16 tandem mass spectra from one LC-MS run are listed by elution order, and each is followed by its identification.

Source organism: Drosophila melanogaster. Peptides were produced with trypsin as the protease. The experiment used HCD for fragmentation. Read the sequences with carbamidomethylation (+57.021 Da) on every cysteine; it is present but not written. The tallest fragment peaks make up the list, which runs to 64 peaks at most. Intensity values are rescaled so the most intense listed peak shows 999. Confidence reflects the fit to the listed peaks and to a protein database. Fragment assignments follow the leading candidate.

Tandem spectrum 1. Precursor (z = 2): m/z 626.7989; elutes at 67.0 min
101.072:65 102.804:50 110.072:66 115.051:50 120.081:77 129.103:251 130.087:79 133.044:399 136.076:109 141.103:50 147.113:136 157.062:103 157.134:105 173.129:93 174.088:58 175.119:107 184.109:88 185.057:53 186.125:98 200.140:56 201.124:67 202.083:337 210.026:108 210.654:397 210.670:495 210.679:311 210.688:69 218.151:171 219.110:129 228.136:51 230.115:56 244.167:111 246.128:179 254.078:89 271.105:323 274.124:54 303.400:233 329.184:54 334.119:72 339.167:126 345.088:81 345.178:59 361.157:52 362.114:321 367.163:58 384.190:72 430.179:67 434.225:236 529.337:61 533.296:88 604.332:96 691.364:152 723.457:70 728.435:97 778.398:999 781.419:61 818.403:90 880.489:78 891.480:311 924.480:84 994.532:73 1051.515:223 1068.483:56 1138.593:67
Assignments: y1-H2O = 129.10; y1-NH3 = 130.09; immonium C(cam) = 133.04; y1 = 147.11; a2 = 174.09; b2-NH3 = 185.06; y2-H2O = 200.14; y2-NH3 = 201.12; b2 = 202.08; y2 = 218.15; y3-H2O = 329.18; a3 = 334.12; b3-NH3 = 345.09; int SSAV = 345.18; int CIS = 361.16; b3 = 362.11; y4 = 434.23; y5 = 533.30; y6 = 604.33; y7 = 691.36; y8 = 778.40; y9 = 891.48; y10 = 1051.52
Call: SNCISSAVSEAK
Estimated probability: 99%
Theoretical neutral mass: 1251.5765 Da
Matched intensity: 48%

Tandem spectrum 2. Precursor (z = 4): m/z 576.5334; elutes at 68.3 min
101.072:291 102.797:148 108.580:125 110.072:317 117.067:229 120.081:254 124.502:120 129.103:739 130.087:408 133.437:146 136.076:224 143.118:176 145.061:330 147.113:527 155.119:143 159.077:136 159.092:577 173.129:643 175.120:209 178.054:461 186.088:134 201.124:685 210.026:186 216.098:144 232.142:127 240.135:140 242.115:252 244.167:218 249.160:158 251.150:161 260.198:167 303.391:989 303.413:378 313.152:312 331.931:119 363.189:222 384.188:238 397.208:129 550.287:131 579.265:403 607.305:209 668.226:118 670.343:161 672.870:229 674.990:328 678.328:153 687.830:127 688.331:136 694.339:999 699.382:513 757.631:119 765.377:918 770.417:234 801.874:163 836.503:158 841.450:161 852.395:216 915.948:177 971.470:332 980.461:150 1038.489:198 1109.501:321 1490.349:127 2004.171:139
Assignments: immonium Q = 101.07; immonium H = 110.07; y1-H2O = 129.10; y1-NH3 = 130.09; y1 = 147.11; a2 = 173.13; b2 = 201.12; b3-H2O = 240.14; y3 = 363.19; y5 = 579.27; y6 = 678.33; y12++ = 687.83; y12++ isotope = 688.33; y7 = 765.38; y14++ = 801.87; y8 = 852.40; y16++ = 915.95; y17-NH3++ = 971.47; y9 = 980.46; y10 = 1109.50
Call: LSGSQDLLDHKEQSSVSETDK
Estimated probability: 99%
Theoretical neutral mass: 2302.0925 Da
Matched intensity: 40%
Protein's organism: Drosophila melanogaster

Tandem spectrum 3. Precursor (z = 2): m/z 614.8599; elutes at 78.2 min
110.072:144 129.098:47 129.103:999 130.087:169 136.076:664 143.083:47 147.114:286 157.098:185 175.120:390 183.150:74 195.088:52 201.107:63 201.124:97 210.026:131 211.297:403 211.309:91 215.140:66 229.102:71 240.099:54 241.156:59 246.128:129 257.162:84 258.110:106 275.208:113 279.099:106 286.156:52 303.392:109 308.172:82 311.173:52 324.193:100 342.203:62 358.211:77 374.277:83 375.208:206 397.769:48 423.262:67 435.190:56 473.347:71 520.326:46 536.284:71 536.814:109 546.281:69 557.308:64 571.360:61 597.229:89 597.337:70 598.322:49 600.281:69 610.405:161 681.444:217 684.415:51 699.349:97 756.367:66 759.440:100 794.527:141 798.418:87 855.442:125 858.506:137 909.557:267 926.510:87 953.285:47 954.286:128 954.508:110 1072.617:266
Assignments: immonium H = 110.07; a2 = 129.10; y1-NH3 = 130.09; immonium Y = 136.08; y1 = 147.11; b2 = 157.10; y2 = 275.21; int YD = 279.10; int AHV = 308.17; y3 = 374.28; y7++ = 397.77; b4 = 435.19; y4 = 473.35; y9++ = 536.81; y5 = 610.41; y6 = 681.44; b7 = 756.37; y7 = 794.53; b8 = 855.44; y8 = 909.56; a9 = 926.51; b9 = 954.51; y9 = 1072.62
Call: GVYDLAHVVKK
Estimated probability: 99%
Theoretical neutral mass: 1227.6976 Da
Matched intensity: 54%
Protein's organism: Drosophila melanogaster

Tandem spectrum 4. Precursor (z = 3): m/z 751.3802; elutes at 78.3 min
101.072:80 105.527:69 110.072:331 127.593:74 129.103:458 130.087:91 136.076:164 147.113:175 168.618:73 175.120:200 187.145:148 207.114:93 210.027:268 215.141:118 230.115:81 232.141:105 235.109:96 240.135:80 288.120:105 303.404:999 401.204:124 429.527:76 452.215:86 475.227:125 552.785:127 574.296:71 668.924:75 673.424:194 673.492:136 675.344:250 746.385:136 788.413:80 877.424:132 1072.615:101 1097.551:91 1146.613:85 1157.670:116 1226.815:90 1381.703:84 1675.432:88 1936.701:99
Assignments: immonium H = 110.07; y1 = 175.12; a2 = 187.15; b2 = 215.14; y2 = 232.14; int TDA = 288.12; b4 = 401.20; y4 = 475.23; y5 = 574.30; y6 = 675.34
Call: ITDAVSPEKDVDGLHTVNEGR
Estimated probability: 90%
Theoretical neutral mass: 2251.1081 Da
Matched intensity: 26%

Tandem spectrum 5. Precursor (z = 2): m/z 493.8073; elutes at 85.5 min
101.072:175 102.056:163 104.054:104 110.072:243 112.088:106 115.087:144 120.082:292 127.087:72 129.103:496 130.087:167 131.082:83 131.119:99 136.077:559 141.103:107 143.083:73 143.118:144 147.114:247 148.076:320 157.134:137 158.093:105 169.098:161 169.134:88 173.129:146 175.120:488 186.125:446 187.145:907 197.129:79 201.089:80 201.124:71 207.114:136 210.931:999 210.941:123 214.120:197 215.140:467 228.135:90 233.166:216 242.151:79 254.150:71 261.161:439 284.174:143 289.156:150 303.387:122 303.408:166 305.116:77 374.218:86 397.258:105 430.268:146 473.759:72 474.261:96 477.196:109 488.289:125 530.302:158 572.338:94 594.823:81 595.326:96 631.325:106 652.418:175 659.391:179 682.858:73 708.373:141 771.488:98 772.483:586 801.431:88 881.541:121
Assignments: immonium H = 110.07; y1-H2O = 129.10; y1-NH3 = 130.09; immonium Y = 136.08; y1 = 147.11; a2 = 187.15; b2-H2O = 197.13; b2 = 215.14; y2 = 284.17; y3 = 397.26; y5 = 659.39; y6 = 772.48
Call: TLIYVLHK
Estimated probability: 99%
Theoretical neutral mass: 985.5961 Da
Matched intensity: 33%

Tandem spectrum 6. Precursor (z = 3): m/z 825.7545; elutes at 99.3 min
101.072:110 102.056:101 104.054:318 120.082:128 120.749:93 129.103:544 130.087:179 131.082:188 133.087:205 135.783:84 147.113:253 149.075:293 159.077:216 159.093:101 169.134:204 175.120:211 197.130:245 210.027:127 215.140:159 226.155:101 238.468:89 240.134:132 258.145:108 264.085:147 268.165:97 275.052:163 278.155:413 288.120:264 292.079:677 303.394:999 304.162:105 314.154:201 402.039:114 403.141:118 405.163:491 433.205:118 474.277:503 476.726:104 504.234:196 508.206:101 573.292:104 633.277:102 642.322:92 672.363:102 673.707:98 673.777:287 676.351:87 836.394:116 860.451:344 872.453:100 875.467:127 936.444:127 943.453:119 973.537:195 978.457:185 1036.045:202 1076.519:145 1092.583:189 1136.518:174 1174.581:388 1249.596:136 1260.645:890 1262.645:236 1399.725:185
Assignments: immonium E = 102.06; immonium M = 104.05; y1-H2O = 129.10; y1-NH3 = 130.09; y1 = 147.11; a2 = 264.09; int PVA = 268.17; y2 = 278.16; b2 = 292.08; b3 = 405.16; y4 = 474.28; b4 = 504.23; b5 = 633.28; b11-H2O++ = 642.32; y6 = 676.35; y7 = 836.39; y16++ = 872.45; y9 = 978.46; y19++ = 1036.05; b9 = 1076.52; y20++ = 1092.58; y11 = 1174.58; y13 = 1399.73
Call: MCLVEVEKSPKPVAACAMPVMK
Estimated probability: 99%
Theoretical neutral mass: 2474.2228 Da
Matched intensity: 42%

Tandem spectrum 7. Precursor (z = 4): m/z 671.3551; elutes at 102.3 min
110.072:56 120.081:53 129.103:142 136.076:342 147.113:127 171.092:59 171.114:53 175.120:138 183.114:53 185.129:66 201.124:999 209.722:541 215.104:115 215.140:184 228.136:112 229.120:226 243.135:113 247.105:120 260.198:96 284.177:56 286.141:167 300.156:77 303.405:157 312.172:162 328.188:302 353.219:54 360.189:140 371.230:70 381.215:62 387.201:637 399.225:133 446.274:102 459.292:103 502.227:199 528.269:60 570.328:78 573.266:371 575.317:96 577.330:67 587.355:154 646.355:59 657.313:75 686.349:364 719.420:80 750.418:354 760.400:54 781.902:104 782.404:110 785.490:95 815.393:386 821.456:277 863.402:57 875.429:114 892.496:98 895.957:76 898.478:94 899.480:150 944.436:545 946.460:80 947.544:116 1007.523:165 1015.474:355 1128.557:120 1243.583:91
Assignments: immonium H = 110.07; y1-H2O = 129.10; immonium Y = 136.08; y1 = 147.11; a2 = 201.12; b2 = 229.12; y2 = 260.20; b3 = 286.14; a4 = 371.23; b4-H2O = 381.22; b4 = 399.23; y4 = 459.29; y5-NH3 = 570.33; y5 = 587.36; y6 = 750.42; y7 = 821.46; y8 = 892.50; b16++ = 895.96; b9 = 947.54; y9 = 1007.52
Call: DLGLVNHVVKQNETQDAAYQQALK
Estimated probability: 99%
Theoretical neutral mass: 2681.3773 Da
Matched intensity: 35%
Protein's organism: Drosophila melanogaster
Apparently also in the isolation window: VDLAEELADPDR, 2+, precursor 671.83. Ions: y1 = 175.12; b2 = 215.10; b3 = 328.19; y3 = 387.20; y4 = 502.23; b5 = 528.27; y5 = 573.27; b6 = 657.31; y6 = 686.35; y7 = 815.39; y8 = 944.44; y9 = 1015.47; y10 = 1128.56; y11 = 1243.58

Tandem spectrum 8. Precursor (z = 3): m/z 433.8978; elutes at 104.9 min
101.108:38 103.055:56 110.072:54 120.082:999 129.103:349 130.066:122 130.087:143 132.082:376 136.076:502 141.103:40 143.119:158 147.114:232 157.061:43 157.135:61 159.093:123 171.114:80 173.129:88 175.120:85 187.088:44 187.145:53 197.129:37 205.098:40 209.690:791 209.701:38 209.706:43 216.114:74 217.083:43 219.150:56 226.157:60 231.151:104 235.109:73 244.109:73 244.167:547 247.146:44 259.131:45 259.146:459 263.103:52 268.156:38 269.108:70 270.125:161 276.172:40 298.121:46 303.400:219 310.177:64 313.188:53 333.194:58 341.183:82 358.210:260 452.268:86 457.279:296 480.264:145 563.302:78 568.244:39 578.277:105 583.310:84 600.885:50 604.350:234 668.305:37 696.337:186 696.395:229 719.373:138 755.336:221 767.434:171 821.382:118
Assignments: a1 = 101.11; immonium F = 120.08; y1-H2O = 129.10; y1-NH3 = 130.09; y1 = 147.11; int FG = 205.10; int TD = 217.08; int FV-CO = 219.15; y2-H2O = 226.16; int DF-CO = 235.11; y2 = 244.17; int FV = 247.15; b2-NH3 = 259.15; int DF = 263.10; b2 = 276.17; b3 = 333.19; y3-NH3 = 341.18; y3 = 358.21; a4 = 452.27; y4 = 457.28; b4 = 480.26; b5-H2O = 563.30; y5 = 604.35; b6 = 696.34; y6 = 719.37
Call: KFGFTDFVNPK
Estimated probability: 99%
Theoretical neutral mass: 1298.6659 Da
Matched intensity: 50%
Protein's organism: Drosophila melanogaster

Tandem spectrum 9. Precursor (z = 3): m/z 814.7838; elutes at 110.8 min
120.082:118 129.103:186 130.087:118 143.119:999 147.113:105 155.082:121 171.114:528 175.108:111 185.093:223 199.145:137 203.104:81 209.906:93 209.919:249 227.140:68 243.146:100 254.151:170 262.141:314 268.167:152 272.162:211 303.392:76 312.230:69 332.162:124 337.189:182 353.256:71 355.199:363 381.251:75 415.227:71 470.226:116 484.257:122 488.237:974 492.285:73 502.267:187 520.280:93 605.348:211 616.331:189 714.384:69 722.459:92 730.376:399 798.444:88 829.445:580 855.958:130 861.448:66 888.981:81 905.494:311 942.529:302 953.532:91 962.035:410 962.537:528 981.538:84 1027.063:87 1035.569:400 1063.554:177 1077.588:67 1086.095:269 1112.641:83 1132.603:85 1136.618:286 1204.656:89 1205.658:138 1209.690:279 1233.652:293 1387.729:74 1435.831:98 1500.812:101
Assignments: immonium F = 120.08; y1-H2O = 129.10; y1-NH3 = 130.09; a2 = 143.12; y1 = 147.11; int PG = 155.08; b2 = 171.11; int TT-CO = 175.11; int TT-H2O = 185.09; int TT = 203.10; int NK = 243.15; b3-H2O = 254.15; y2 = 262.14; int PGL = 268.17; b3 = 272.16; b4-H2O = 355.20; int PGLI = 381.25; y7++ = 415.23; y4-H2O = 470.23; int RETP = 484.26; y4 = 488.24; a5 = 492.29; b5-H2O = 502.27; b5 = 520.28; y11++ = 605.35; y5 = 616.33; y6 = 730.38; y14++ = 798.44; y7 = 829.45; y15++ = 855.96; y16++ = 905.49; y8 = 942.53; y17++ = 962.04; y17++ isotope = 962.54; y18-NH3++ = 1027.06; y18++ = 1035.57; y19-NH3++ = 1077.59; y19++ = 1086.10; y10 = 1112.64; b10 = 1132.60; y20++ = 1136.62; a11 = 1205.66; y11 = 1209.69; b11 = 1233.65; b13 = 1387.73; b14 = 1500.81
Call: GITTFIVDRETPGLIVNKPEDK
Estimated probability: 99%
Theoretical neutral mass: 2441.3166 Da
Matched intensity: 85%

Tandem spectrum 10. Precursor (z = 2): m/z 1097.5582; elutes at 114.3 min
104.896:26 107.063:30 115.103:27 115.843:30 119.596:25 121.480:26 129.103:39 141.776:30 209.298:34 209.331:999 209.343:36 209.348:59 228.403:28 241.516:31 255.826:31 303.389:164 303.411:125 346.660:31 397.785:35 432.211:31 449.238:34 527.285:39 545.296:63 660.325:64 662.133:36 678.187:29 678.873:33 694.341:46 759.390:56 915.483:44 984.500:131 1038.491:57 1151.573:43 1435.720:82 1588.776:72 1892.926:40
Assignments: y1-H2O = 129.10; b4 = 432.21; y4 = 449.24; b5-H2O = 527.29; b5 = 545.30; b6 = 660.33; y7 = 694.34; b7 = 759.39; b9 = 915.48; y10 = 1038.49; y11 = 1151.57; y14 = 1435.72
Call: TSDKLDVGVQLSWASGTSNTK
Estimated probability: 90%
Theoretical neutral mass: 2193.0913 Da
Matched intensity: 22%
Protein's organism: Drosophila melanogaster

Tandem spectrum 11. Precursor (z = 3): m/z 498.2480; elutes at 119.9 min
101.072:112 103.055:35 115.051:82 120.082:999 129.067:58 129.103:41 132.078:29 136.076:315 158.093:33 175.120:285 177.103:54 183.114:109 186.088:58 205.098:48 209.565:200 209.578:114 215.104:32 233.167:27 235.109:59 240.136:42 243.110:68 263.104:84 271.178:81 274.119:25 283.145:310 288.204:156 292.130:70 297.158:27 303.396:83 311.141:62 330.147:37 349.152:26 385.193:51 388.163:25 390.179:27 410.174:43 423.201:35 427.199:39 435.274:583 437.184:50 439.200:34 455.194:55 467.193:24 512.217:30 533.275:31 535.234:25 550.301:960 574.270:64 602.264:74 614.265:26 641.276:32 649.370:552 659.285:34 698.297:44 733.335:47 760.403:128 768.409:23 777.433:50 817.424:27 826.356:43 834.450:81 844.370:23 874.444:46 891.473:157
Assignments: immonium Q = 101.07; int GG = 115.05; immonium F = 120.08; immonium Y = 136.08; y1-NH3 = 158.09; y1 = 175.12; int GF-CO = 177.10; int GQ = 186.09; int GF = 205.10; int VD = 215.10; int DF-CO = 235.11; int GGQ = 243.11; int DF = 263.10; y2-NH3 = 271.18; int SGF-H2O = 274.12; a2 = 283.15; y2 = 288.20; int SGF = 292.13; b2 = 311.14; int SGFG = 349.15; int FGGQ = 390.18; a4 = 427.20; y3 = 435.27; b4-H2O = 437.18; b4 = 455.19; y4-NH3 = 533.28; y4 = 550.30; a5 = 574.27; b5 = 602.26; b6-H2O = 641.28; y5 = 649.37; b6 = 659.29; b7-H2O = 698.30; y6-NH3 = 760.40; y6 = 777.43; y7-NH3 = 817.42; b8-H2O = 826.36; y7 = 834.45; b8 = 844.37; y8-NH3 = 874.44; y8 = 891.47
Call: FYSGFGGQVDFIR
Estimated probability: 99%
Theoretical neutral mass: 1491.7147 Da
Matched intensity: 84%
Protein's organism: Drosophila melanogaster

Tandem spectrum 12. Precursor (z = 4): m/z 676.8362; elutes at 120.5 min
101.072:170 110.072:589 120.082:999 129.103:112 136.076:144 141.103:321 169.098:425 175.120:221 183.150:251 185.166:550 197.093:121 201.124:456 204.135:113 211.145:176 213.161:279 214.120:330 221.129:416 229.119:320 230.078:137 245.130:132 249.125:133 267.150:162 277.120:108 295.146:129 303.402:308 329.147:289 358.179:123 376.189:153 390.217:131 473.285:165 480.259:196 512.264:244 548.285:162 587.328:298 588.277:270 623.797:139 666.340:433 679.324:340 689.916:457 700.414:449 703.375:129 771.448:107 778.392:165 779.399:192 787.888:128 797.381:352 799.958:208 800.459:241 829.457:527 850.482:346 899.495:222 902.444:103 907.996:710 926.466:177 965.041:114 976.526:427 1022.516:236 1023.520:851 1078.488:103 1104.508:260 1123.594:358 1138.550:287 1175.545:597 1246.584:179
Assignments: immonium Q = 101.07; immonium H = 110.07; immonium F = 120.08; immonium Y = 136.08; y1 = 175.12; a2 = 183.15; b2 = 211.15; y4 = 480.26; y10++ = 588.28; y11++ = 623.80; y5 = 666.34; y14++ = 787.89; y6 = 797.38; y9 = 1078.49; y20++ = 1138.55; y10 = 1175.55; y11 = 1246.58
Call: LPAFQYSSHVSLQAPSGHMWGTFR
Estimated probability: 90%
Theoretical neutral mass: 2703.3016 Da
Matched intensity: 29%
Protein's organism: Drosophila melanogaster
Apparently also in the isolation window: EVFFELNGQLR, 2+, precursor 676.36. Ions: b2 = 229.12; b3 = 376.19; y4 = 473.29; y5 = 587.33; y6 = 700.41; y7 = 829.46; y8 = 976.53; y9 = 1123.59

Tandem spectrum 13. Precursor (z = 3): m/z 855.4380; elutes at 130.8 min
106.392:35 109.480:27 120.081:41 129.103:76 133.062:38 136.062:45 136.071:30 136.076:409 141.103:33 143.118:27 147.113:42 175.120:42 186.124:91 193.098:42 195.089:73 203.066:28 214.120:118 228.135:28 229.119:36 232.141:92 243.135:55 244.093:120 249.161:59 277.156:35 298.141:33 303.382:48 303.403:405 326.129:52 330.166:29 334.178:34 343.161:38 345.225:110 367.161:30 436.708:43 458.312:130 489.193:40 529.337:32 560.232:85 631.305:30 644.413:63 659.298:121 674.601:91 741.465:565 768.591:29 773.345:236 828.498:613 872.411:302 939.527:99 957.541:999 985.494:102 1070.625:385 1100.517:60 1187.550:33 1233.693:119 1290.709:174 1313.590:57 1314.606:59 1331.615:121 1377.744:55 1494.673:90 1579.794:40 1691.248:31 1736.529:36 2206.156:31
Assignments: immonium Y = 136.08; y1 = 175.12; int VN-CO = 186.12; b2 = 195.09; int DS = 203.07; int VN = 214.12; int LD = 229.12; y2 = 232.14; int IE = 243.14; int YI-CO = 249.16; int YI = 277.16; b3 = 326.13; int IES = 330.17; int YAV = 334.18; y3 = 345.23; b8++ = 436.71; y4 = 458.31; b4 = 489.19; b5 = 560.23; a6 = 631.31; y6 = 644.41; b6 = 659.30; y7 = 741.47; b7 = 773.35; y8 = 828.50; b8 = 872.41; y9-H2O = 939.53; y9 = 957.54; b9 = 985.49; y10 = 1070.63; b10 = 1100.52; b11 = 1187.55; y11 = 1233.69; y12 = 1290.71; b13-H2O = 1313.59; b13 = 1331.62; y13 = 1377.74; b14 = 1494.67; y15 = 1579.79
Call: GHMYAVNVLDSSGYIESPSVILGR
Estimated probability: 99%
Theoretical neutral mass: 2563.2741 Da
Matched intensity: 80%
Protein's organism: Drosophila melanogaster

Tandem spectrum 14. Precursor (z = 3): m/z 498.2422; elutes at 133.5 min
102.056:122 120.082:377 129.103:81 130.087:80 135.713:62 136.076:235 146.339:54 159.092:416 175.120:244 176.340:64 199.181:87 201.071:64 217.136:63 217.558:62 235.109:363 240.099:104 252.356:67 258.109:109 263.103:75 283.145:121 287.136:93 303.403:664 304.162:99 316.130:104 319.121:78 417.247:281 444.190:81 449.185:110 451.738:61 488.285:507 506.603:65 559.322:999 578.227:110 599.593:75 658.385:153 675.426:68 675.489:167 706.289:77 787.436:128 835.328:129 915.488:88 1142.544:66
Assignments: immonium E = 102.06; immonium F = 120.08; immonium W = 159.09; y1 = 175.12; a2 = 235.11; int EQ-H2O = 240.10; int EQ = 258.11; b2 = 263.10; y2-NH3 = 287.14; y2 = 304.16; int WE = 316.13; y3 = 417.25; int WEQ = 444.19; b3 = 449.19; y4 = 488.29; y5 = 559.32; b4 = 578.23; y6 = 658.39; b5 = 706.29; y7 = 787.44; b6 = 835.33; y8 = 915.49
Call: DFWEQEVAAIER
Estimated probability: 99%
Theoretical neutral mass: 1491.6994 Da
Matched intensity: 68%
Protein's organism: Drosophila melanogaster

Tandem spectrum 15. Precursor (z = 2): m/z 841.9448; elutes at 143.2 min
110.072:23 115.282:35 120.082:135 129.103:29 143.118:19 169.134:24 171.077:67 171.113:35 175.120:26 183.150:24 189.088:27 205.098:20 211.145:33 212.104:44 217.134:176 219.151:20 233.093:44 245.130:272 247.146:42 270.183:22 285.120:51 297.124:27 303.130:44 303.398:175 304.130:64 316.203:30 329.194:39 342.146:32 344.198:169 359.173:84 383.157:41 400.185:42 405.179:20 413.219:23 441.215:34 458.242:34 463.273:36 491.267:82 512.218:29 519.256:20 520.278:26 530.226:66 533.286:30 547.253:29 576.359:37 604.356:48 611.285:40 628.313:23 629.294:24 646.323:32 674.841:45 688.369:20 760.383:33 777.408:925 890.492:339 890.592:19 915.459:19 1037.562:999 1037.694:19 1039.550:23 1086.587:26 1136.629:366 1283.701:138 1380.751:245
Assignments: immonium F = 120.08; b2-H2O = 171.08; y1 = 175.12; int LP-CO = 183.15; b2 = 189.09; int FG = 205.10; int LP = 211.15; int NP = 212.10; int PF-CO = 217.13; int FV-CO = 219.15; int PF = 245.13; int FV = 247.15; b3-H2O = 285.12; b3 = 303.13; y3 = 329.19; int PFV = 344.20; int NPF = 359.17; b4-NH3 = 383.16; b4 = 400.19; int NPFV = 458.24; int PFVF = 491.27; a5 = 519.26; b5-NH3 = 530.23; y5 = 533.29; b5 = 547.25; int PFVFL = 604.36; b6-H2O = 628.31; b6-NH3 = 629.29; b6 = 646.32; y7-NH3 = 760.38; y7 = 777.41; y8 = 890.49; y9 = 1037.56; y10 = 1136.63; y11 = 1283.70; y12 = 1380.75
Call: STNPFVFLPFGFGPR
Estimated probability: 99%
Theoretical neutral mass: 1681.8617 Da
Matched intensity: 83%
Protein's organism: Drosophila melanogaster

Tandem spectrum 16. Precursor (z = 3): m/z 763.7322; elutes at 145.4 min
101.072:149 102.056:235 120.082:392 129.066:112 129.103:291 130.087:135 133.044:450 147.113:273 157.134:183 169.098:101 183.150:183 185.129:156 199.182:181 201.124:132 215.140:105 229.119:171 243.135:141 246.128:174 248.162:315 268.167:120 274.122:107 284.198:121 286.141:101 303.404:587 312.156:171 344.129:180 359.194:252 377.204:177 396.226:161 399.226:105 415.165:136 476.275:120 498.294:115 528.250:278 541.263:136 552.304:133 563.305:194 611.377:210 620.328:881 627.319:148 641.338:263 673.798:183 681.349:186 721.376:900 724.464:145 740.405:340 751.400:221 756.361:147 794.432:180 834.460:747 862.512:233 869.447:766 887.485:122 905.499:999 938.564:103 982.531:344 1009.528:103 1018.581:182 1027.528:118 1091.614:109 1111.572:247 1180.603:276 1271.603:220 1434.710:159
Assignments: immonium E = 102.06; y1-H2O = 129.10; y1-NH3 = 130.09; immonium C(cam) = 133.04; y1 = 147.11; int AL-CO = 157.13; a2 = 183.15; int AL = 185.13; int VE-CO = 201.12; int LT = 215.14; int VE = 229.12; int EI = 243.14; int CI-CO = 246.13; y2 = 248.16; int CI = 274.12; int ALV = 284.20; int PMD = 344.13; y3-H2O = 359.19; y3 = 377.20; int DALV = 399.23; int PMDA = 415.17; y4 = 476.28; b5 = 528.25; y5 = 563.31; y6 = 620.33; int PMDALV = 627.32; b6 = 641.34; y7 = 721.38; b7 = 740.41; y8 = 834.46; b8 = 869.45; y9-H2O = 887.49; y9 = 905.50; b9 = 982.53; y10 = 1018.58; b10 = 1111.57; b11 = 1271.60
Call: LPMDALVEIECIALTGSVETK
Estimated probability: 99%
Theoretical neutral mass: 2288.1644 Da
Matched intensity: 69%
Protein's organism: Drosophila melanogaster